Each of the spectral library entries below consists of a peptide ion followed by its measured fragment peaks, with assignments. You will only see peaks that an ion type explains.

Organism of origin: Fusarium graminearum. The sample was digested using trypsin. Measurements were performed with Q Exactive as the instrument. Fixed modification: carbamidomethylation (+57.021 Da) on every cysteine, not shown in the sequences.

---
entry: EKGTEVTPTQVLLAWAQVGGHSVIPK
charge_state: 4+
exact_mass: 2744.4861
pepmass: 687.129
msms:
  199.108: 87  # TP internal
  199.181: 111  # LL-CO internal
  200.103: 79  # AQ internal
  213.161: 75  # VL internal
  226.156: 170  # y2-H2O
  227.176: 129  # LL internal
  230.131: 87  # AW-CO internal
  240.135: 112  # b2-H2O
  244.166: 1000  # y2
  258.124: 181  # AW internal
  298.213: 73  # LLA internal
  309.157: 135  # PTQ-H2O internal
  327.167: 199  # PTQ internal
  357.250: 131  # y3
  371.208: 70  # LAW internal
  386.182: 77  # WAQ internal
  426.238: 95  # PTQV internal
  428.215: 68  # TPTQ internal
  442.244: 73  # LAWA internal
  463.237: 69  # b9-H2O++
  502.785: 103  # y10-NH3++
  527.263: 153  # b10-H2O++
  536.272: 109  # b10++
  543.353: 80  # y5
  545.256: 64  # b5
  546.815: 161  # y11++
  585.807: 108  # b11++
  626.316: 121  # b6-H2O
  639.853: 178  # y12++
  644.327: 161  # b6
  675.373: 185  # y13++
  727.364: 228  # b7-H2O
  731.914: 134  # y14++
  745.374: 337  # b7
  788.461: 83  # y15++
  794.453: 503  # y8
  893.522: 349  # y9
  925.461: 99  # b9-H2O
  943.480: 67  # b9
  1004.556: 85  # y10-NH3
  1021.585: 158  # y10
  1053.526: 117  # b10-H2O
  1071.534: 273  # b10
  1092.618: 317  # y11
  1170.605: 147  # b11
  1278.701: 119  # y12
  1349.734: 83  # y13
ID confidence: 0.99

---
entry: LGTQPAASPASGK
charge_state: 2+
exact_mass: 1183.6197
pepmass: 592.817
msms:
  84.045: 94  # imm(Q-NH3)
  86.097: 155  # imm(L/I)
  101.072: 205  # imm(Q)
  129.103: 23  # y1-H2O
  141.066: 37  # GT-H2O internal
  143.118: 27  # a2
  147.113: 20  # y1
  159.077: 35  # GT internal
  169.098: 28  # PA internal
  171.113: 150  # b2
  204.135: 52  # y2
  212.104: 98  # TQ-H2O internal
  230.113: 100  # TQ internal
  240.136: 21  # PAA internal
  254.150: 97  # b3-H2O
  256.130: 33  # ASP internal
  269.124: 103  # GTQ-H2O internal
  272.162: 45  # b3
  287.136: 33  # GTQ internal
  291.167: 98  # y3
  309.154: 23  # TQP-H2O internal
  327.167: 50  # TQP internal
  362.203: 39  # y4
  382.210: 127  # b4-H2O
  393.212: 105  # y9++
  400.220: 50  # b4
  441.246: 25  # y5-H2O
  448.237: 113  # y10-H2O++
  459.258: 344  # y5
  498.760: 23  # y11-H2O++
  528.279: 540  # y6-H2O
  546.290: 156  # y6
  617.325: 101  # y7
  688.365: 115  # y8
  767.407: 53  # y9-H2O
  785.417: 1000  # y9
  896.449: 42  # y10-NH3
ID confidence: 0.99